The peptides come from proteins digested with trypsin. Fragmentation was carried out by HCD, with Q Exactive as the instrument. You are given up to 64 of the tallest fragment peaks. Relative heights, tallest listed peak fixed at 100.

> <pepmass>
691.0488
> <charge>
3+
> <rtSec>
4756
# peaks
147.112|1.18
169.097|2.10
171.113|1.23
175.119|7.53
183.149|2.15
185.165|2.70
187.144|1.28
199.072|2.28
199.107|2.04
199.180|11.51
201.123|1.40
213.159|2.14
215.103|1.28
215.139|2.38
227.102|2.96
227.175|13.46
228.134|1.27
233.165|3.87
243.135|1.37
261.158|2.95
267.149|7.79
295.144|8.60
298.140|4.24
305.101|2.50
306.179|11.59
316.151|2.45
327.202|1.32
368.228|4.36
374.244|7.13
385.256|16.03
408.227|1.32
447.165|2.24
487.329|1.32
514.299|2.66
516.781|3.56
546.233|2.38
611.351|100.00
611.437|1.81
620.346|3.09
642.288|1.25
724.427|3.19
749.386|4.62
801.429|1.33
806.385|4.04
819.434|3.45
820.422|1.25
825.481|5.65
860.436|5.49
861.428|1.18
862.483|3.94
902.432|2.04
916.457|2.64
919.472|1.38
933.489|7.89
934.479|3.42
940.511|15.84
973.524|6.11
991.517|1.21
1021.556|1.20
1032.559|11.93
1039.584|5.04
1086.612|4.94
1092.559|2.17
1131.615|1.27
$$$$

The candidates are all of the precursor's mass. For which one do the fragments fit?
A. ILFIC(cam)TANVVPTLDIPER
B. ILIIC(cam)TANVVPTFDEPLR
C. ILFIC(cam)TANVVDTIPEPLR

ILFIC(cam)TANVVDTIPEPLR (C).

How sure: 99%
Fragment matches: 175.119 y1, 187.144 int. TI-CO, 199.107 int. PE-CO, 199.180 a2, 215.103 int. VD, 215.139 int. TI, 227.102 int. PE, 227.175 b2, 233.165 int. LF-CO, 261.158 int. LF, 298.140 int. VDT-H2O, 306.179 y5++, 316.151 int. VDT, 368.228 y3-NH3, 374.244 b3, 385.256 y3, 447.165 int. C(cam)TAN, 487.329 b4, 514.299 y4, 611.351 y5, 724.427 y6, 801.429 b7-H2O, 819.434 b7, 825.481 y7, 916.457 b8-NH3, 933.489 b8, 940.511 y8, 1021.556 y9-H2O, 1032.559 b9, 1039.584 y9, 1131.615 b10